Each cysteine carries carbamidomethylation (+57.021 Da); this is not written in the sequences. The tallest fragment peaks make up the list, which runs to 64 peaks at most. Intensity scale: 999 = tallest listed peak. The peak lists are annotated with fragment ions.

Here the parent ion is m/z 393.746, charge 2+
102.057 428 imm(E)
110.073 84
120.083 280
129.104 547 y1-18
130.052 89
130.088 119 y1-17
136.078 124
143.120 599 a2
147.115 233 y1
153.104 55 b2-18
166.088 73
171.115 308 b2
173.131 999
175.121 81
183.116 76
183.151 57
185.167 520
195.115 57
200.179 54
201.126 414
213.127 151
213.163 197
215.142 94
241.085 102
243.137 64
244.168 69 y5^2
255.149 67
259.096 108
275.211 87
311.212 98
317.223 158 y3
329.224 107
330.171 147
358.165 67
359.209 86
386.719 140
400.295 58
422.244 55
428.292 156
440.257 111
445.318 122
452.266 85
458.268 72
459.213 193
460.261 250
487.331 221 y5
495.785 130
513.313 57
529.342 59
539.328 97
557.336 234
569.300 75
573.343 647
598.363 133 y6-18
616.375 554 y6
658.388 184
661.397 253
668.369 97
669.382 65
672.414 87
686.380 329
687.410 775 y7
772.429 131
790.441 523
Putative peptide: VAEGLGIK 0.99

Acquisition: Experimental condition: material: bacterial cells; medium: meat simulation medium; time: exponential growth phase. The digesting enzyme was trypsin. Run on Q Exactive HF-X, fragmented with HCD.